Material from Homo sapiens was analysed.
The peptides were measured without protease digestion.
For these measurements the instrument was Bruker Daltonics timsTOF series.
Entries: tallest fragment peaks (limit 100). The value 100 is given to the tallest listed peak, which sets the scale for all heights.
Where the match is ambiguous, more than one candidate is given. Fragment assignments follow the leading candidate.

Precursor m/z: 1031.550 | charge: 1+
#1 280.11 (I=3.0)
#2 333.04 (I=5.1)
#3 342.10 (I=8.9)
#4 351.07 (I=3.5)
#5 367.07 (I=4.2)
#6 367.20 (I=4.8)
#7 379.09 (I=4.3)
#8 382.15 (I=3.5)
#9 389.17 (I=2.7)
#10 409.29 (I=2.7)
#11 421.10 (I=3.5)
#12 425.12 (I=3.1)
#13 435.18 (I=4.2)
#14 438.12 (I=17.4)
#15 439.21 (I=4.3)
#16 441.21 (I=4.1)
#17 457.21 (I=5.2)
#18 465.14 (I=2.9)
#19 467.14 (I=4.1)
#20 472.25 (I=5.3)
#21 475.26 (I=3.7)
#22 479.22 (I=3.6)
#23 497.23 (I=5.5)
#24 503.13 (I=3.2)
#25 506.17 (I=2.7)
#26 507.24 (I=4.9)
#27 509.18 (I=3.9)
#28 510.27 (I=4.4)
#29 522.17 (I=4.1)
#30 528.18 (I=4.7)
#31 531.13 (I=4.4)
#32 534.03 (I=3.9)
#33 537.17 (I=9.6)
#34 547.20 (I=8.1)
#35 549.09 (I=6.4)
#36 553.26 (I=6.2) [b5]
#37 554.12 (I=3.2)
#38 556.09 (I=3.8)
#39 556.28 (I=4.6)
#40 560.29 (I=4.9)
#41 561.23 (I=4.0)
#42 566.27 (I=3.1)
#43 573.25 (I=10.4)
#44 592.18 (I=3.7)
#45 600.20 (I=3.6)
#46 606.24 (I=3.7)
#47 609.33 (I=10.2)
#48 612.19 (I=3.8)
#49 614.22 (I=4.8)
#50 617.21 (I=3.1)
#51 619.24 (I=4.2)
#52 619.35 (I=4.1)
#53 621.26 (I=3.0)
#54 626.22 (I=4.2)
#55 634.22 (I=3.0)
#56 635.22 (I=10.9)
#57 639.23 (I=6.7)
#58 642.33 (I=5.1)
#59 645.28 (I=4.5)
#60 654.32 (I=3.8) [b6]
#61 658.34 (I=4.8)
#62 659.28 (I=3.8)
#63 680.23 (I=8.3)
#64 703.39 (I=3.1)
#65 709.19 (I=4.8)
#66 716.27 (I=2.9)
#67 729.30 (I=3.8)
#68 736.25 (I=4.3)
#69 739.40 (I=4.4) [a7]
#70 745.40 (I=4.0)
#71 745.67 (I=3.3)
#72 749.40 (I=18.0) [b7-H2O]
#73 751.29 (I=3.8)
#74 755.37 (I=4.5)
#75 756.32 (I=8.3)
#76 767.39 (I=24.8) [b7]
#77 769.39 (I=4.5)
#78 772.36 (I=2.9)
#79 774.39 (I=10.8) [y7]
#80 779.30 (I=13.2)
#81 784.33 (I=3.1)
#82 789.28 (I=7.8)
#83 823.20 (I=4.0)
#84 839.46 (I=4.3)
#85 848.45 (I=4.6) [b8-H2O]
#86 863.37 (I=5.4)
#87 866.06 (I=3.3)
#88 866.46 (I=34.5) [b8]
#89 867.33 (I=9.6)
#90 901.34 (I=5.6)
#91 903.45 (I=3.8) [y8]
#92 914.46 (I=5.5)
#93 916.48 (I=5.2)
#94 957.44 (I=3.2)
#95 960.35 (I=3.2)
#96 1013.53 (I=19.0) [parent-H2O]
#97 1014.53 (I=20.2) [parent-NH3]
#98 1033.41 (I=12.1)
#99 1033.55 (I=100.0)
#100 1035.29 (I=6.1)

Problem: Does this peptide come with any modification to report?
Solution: No, there is none to report.

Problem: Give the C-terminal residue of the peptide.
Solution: That is phenylalanine (F).

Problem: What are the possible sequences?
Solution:
  KESHATLVF (almost certain)

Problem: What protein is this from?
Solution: Signal transducer and activator of transcription 3 (STAT3, P40763), residues 49 to 57.

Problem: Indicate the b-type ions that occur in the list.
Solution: b5, b6, b7 and b8.

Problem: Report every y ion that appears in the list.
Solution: y7 and y8.

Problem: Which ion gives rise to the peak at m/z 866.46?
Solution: The signal at m/z 866.46 corresponds to b8, namely the first 8 residues (KESHATLV), charge 1+.